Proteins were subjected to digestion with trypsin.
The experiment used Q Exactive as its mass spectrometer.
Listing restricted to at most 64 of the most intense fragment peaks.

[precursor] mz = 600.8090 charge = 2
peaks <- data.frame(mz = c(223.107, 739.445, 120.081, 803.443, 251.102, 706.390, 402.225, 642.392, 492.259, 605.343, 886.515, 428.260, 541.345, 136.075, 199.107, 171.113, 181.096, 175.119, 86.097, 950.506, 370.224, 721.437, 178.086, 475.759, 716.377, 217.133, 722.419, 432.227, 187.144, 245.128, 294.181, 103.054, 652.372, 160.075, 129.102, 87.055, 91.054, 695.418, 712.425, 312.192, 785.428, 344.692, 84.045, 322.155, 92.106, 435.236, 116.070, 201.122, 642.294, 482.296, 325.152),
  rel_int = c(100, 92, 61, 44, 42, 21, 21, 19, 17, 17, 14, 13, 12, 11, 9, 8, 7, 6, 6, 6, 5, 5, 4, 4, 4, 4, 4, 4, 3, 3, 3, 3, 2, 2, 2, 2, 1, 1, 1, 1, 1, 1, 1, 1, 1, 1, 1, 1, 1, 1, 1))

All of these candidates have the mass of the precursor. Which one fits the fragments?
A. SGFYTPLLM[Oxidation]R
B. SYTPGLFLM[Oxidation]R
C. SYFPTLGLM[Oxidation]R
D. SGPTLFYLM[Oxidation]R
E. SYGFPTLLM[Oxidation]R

C
b and y ions matched in the spectrum: 3 for A, 6 for B, 11 for C, 3 for D and 6 for E.

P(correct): 99%
Peak assignments: 223.107 a2+; 739.445 y7-CH4SO+; 120.081 imm F; 803.443 y7+; 251.102 b2+; 706.390 y6+; 402.225 y7++; 642.392 y6-CH4SO+; 492.259 y4+; 605.343 y5+; 886.515 y8-CH4SO+; 428.260 y4-CH4SO+; 541.345 y5-CH4SO+; 136.075 imm Y; 199.107 int PT; 171.113 int LG; 181.096 int PT-H2O; 175.119 y1+; 86.097 imm L/I; 950.506 y8+; 370.224 y7-CH4SO++; 475.759 y8++; 217.133 int FP-CO; 245.128 int FP; 294.181 int PTL-H2O; 312.192 int PTL; 785.428 y7-H2O+; 344.692 y6-H2O++; 322.155 y2+; 435.236 y3+; 482.296 int PTLGL